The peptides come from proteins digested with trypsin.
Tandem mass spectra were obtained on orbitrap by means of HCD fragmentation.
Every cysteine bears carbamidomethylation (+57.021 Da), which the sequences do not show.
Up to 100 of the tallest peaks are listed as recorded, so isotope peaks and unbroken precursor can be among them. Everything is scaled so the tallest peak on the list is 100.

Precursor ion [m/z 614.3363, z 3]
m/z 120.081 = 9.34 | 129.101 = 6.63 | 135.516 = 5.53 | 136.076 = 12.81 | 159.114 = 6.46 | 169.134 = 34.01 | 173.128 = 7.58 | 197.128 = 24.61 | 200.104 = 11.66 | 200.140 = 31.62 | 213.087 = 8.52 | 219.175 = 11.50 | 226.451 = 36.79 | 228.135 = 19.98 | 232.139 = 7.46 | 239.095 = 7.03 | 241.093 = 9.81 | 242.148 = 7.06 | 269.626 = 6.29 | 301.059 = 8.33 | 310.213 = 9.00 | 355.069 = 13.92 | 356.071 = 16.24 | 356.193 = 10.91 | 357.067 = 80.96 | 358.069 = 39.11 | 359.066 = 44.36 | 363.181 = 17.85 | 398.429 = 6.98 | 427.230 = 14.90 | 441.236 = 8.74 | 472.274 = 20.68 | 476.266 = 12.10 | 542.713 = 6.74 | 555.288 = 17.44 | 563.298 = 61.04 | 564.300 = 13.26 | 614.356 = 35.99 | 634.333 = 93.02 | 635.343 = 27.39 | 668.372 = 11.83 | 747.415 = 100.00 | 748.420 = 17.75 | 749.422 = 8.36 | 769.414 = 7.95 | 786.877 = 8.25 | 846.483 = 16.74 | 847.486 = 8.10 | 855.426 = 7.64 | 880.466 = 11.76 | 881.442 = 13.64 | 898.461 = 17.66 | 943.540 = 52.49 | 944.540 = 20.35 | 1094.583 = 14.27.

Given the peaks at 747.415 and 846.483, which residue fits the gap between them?
The peaks are 99.068 apart, matching valine (V) with residue mass 99.068.

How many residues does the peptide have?
Peptide length = 17 residues.

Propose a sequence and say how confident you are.
1. NLQAQITEPVLASLMGR (0.99)

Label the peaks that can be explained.
* 232.139 = y2
* 363.181 = y3
* 476.266 = y4
* 563.298 = y5
* 634.333 = y6
* 747.415 = y7
* 846.483 = y8
* 943.540 = y9
* 472.274 = y9(2+)
* 228.135 = b2
* 356.193 = b3
* 427.230 = b4
* 555.288 = b5
* 668.372 = b6
* 769.414 = b7
* 898.461 = b8
* 1094.583 = b10
* 881.442 = b8-17
* 200.140 = a2
* 169.134 = int. PV-28
* 197.128 = int. PV
* 200.104 = int. QA
* 242.148 = int. LQ
* 310.213 = int. PVL
* 441.236 = int. ITEP
* 564.300 = y5 13C
* 748.420 = y7 13C
* 749.422 = y7 13C2
* 847.486 = y8 13C
* 944.540 = y9 13C

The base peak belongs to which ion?
The ion y7 gives the peak at m/z 747.415; it corresponds to the last 7 residues (LASLMGR), charge 1+.

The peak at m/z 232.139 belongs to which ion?
The m/z 232.139 peak is y2, meaning the last 2 residues (GR), charge 1+.

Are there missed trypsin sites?
Count: 0.

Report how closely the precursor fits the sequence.
The deviation from the calculated m/z of 614.3365 is -0.3 ppm.